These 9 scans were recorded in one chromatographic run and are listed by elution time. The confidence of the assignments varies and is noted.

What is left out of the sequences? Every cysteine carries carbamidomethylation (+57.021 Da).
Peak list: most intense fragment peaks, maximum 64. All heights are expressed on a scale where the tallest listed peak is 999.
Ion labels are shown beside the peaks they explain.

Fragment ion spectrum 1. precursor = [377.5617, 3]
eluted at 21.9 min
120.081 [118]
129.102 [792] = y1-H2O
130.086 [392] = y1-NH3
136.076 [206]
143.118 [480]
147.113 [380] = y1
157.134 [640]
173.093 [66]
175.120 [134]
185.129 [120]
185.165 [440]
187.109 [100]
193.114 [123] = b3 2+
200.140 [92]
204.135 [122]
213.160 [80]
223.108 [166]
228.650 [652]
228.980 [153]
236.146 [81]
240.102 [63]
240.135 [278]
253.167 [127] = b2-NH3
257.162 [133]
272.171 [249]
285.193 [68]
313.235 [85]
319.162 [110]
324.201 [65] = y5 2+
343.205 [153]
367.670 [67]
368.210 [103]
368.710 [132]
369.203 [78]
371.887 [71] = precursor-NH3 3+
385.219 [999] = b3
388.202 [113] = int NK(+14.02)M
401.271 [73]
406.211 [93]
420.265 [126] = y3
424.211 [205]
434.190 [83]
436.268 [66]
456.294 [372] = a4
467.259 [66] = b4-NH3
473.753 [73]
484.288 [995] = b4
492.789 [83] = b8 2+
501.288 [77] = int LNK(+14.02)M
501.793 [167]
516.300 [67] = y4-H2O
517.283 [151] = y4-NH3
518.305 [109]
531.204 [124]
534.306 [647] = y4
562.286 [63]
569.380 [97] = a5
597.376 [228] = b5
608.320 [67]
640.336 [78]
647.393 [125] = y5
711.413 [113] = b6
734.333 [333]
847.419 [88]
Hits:
- LRDVLNK(+14.02)MK, 0.90
Molecular formula: C49H91N15O13S; Bond coverage: 5 of 8

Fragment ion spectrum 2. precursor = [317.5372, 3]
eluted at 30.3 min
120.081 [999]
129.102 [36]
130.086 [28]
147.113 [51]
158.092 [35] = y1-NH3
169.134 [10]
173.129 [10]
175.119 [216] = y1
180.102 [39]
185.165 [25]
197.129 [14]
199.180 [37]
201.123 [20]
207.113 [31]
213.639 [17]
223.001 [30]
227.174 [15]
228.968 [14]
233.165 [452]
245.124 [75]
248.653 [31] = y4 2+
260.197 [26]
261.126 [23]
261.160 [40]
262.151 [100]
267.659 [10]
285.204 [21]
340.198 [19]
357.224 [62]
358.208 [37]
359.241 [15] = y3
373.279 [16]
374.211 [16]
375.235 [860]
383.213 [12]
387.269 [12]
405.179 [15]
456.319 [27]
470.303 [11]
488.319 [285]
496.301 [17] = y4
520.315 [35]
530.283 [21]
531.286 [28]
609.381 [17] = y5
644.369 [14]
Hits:
- GALVLHALR at M+1, 0.60

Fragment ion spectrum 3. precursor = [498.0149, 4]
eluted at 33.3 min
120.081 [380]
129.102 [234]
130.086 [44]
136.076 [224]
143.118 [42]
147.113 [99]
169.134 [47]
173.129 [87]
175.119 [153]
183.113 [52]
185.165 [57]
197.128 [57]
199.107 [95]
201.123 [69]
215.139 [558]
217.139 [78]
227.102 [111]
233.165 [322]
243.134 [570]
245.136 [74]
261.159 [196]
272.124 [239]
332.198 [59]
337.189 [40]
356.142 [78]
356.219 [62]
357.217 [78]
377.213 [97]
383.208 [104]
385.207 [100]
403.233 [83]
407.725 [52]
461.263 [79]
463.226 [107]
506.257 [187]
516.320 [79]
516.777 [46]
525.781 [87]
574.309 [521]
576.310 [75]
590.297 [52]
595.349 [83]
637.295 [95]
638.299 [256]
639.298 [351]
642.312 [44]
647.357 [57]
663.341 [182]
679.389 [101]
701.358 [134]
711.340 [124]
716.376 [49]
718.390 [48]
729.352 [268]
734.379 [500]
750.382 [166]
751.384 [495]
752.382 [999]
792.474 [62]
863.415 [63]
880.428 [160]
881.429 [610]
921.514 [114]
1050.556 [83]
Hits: no confident match

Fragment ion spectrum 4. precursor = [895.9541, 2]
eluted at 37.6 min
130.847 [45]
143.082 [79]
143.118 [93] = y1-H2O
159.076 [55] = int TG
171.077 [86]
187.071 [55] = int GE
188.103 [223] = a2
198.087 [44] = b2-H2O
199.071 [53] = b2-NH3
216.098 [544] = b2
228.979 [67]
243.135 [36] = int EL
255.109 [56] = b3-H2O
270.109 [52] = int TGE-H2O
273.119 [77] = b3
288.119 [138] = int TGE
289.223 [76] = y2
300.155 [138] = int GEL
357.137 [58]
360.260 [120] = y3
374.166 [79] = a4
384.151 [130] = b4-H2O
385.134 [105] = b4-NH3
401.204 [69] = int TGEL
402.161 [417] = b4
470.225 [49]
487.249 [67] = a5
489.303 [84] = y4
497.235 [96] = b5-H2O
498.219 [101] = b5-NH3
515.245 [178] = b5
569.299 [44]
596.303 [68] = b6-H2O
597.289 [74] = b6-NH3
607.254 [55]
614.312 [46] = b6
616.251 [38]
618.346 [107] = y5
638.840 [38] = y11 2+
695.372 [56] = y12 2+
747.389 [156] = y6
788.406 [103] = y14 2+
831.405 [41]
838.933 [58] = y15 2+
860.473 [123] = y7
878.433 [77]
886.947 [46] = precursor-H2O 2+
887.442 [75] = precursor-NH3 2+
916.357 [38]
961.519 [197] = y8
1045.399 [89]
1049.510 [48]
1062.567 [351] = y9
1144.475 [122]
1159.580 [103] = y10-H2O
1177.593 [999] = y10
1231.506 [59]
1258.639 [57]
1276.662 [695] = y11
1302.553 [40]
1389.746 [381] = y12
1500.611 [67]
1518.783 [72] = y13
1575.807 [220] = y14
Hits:
- NTGELVDTTIEEEAKK(+14.02), 0.45
- NTGELVDTTIEEEAK(+14.02)K, 0.45

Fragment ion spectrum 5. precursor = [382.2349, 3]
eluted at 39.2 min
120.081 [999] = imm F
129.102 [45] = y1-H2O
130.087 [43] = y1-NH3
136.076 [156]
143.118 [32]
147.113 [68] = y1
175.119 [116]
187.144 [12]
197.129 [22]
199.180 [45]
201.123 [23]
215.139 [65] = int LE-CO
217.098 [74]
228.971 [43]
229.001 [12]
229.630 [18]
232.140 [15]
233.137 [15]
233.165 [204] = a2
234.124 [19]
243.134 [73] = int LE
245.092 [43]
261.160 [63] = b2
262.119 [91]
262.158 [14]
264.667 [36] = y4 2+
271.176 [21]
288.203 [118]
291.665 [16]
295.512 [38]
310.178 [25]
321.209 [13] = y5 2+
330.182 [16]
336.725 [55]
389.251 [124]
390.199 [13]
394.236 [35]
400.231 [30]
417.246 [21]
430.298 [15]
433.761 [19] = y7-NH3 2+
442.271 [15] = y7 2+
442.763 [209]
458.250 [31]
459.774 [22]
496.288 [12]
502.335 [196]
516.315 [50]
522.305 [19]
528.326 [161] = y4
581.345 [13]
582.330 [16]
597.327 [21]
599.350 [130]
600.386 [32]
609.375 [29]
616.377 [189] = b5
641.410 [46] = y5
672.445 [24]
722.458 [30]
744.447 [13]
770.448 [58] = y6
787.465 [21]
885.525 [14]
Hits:
- IFLEIPQRK at M+1, 0.98
Molecular formula: C54H90N14O13; Bond coverage: 5 of 8

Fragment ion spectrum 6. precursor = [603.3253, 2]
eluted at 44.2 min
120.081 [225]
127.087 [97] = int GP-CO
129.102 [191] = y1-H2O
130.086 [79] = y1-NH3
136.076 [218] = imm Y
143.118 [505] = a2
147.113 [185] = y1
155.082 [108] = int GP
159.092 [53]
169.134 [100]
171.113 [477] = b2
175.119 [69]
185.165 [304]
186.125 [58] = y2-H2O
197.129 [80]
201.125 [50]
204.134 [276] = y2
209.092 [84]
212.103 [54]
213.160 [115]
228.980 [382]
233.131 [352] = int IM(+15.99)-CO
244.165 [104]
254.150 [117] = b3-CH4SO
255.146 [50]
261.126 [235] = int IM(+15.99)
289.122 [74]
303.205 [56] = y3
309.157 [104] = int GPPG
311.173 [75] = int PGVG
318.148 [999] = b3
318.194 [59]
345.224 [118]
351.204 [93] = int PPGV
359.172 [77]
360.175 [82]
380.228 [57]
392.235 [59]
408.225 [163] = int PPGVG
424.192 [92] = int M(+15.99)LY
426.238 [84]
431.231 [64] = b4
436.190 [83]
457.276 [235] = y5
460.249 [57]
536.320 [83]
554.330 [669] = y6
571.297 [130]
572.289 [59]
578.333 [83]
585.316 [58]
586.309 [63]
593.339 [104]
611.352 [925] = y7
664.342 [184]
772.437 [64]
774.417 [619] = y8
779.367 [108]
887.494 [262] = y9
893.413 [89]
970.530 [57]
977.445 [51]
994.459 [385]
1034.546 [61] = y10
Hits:
- GIM(+15.99)LYGPPGVGK at M+1, 0.99
Molecular formula: C55H89N13O15S; Bond coverage: 9 of 11

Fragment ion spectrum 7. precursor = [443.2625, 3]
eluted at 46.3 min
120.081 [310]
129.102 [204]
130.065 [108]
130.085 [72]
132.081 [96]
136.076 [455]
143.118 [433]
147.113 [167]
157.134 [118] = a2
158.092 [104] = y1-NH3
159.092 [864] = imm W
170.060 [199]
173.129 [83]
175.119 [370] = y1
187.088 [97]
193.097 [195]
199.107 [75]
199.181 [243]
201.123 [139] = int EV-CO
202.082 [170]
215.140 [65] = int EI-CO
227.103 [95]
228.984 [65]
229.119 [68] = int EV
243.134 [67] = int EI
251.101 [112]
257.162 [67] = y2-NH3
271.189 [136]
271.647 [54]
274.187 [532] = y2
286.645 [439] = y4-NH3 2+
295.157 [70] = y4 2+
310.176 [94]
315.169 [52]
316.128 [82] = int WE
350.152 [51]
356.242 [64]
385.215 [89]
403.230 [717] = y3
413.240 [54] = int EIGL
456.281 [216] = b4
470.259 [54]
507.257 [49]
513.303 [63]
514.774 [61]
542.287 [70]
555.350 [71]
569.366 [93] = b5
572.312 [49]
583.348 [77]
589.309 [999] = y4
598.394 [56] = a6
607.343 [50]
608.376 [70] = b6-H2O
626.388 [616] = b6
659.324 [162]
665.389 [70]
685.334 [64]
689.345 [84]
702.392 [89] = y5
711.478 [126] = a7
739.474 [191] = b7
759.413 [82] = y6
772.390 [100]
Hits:
- ALK(+14.02)EIGLWEVR, 0.65
- ALKE(+14.02)IGLWEVR, 0.20

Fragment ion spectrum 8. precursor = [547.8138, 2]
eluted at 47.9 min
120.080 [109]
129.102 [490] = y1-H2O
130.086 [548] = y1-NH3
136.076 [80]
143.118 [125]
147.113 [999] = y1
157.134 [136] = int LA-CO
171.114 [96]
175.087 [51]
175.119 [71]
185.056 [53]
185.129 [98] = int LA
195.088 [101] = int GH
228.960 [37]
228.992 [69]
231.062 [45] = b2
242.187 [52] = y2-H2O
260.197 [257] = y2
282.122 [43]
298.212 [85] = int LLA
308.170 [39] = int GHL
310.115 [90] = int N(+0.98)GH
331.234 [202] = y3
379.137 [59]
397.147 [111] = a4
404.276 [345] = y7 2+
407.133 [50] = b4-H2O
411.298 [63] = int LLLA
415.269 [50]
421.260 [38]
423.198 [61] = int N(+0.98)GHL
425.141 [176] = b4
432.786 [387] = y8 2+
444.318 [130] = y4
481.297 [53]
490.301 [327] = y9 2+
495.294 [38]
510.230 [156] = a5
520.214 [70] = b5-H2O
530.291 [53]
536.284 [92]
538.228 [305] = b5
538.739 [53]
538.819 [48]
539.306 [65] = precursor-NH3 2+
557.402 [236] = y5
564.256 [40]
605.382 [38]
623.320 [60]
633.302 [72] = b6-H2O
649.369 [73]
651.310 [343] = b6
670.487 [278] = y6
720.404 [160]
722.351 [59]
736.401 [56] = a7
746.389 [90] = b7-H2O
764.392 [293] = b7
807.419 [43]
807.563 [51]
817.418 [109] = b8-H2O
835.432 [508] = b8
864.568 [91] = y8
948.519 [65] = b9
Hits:
- DN(+0.98)GHLLLAIK, 0.99
Molecular formula: C49H83N13O15; Bond coverage: 9 of 9

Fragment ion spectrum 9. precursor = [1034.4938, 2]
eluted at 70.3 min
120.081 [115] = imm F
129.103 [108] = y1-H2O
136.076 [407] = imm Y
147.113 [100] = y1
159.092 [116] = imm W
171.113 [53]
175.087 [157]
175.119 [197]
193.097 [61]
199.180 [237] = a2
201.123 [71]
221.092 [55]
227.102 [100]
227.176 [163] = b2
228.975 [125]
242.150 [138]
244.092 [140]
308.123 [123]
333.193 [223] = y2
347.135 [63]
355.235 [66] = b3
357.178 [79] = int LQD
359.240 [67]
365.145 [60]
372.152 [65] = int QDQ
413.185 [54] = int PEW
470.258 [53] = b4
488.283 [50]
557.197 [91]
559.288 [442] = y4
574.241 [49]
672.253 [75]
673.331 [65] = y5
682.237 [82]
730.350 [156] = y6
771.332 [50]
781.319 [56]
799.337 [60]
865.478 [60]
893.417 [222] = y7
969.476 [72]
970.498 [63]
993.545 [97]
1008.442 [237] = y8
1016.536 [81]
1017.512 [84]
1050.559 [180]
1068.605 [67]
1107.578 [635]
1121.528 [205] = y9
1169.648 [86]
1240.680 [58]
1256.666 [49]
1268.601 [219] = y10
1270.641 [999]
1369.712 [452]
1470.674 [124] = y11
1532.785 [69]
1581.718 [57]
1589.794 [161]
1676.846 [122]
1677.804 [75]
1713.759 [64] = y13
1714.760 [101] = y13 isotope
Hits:
- ILQDQW(+15.99)FLDYGNPEWK, 0.90
Molecular formula: C98H134N22O28; Bond coverage: 13 of 15

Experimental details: The sample: organism: Metallosphaera javensis and Candidatus Micrarchaeota ARM-1; material: whole cells; treatment: co-culture with symbiont ARM-1. Proteins were subjected to digestion with trypsin. The spectra come from Orbitrap Exploris 480, and fragmentation was by HCD.